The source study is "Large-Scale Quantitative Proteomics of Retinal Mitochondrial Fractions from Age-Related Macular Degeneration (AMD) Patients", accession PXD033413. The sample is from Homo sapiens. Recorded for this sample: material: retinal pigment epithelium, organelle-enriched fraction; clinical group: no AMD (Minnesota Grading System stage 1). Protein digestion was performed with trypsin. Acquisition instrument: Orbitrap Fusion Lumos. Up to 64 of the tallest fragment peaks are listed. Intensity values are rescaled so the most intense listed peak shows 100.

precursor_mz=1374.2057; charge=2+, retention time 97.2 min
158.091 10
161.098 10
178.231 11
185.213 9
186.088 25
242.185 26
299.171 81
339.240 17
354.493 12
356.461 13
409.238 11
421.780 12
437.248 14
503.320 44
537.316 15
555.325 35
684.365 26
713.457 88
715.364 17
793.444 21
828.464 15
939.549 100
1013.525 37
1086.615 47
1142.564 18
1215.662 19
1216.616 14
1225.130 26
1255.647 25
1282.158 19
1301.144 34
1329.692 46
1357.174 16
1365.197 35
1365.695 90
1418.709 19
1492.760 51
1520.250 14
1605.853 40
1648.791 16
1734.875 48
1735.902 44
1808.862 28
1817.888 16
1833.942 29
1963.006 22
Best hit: NALKQETEVELYNEFPEPIKLDK (confidence 99%)
Mods: none | Elemental formula: C124H195N29O41 | Theoretical neutral mass: 2746.4065 Da | Precursor mass error: -3.5 ppm | Explained intensity: 80% | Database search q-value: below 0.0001 | Precursor neutral mass: 2746.397 Da | Order not shown by the fragments: N1-A2, K4-Q5, P16-E17, P18-I19, K20-D22
Fragment annotation:
939.55	y8
1365.70	precursor-NH3 2+
713.46	y6
299.17	b3
1492.76	y12
1734.88	y14
1086.62	y9
1329.69	y11
503.32	y4
1605.85	y13
1013.53	b9
555.33	b5
1365.20	precursor-H2O 2+
1301.14	b22 2+
1833.94	y15
1808.86	b15
242.19	int. LK
1225.13	y20 2+
684.37	b6
186.09	b2
1255.65	b11
1963.01	y16
1418.71	b12
1215.66	y10
1142.56	b10
339.24	int. PIK
537.32	b5-H2O
1216.62	y20-NH3 2+
158.09	a2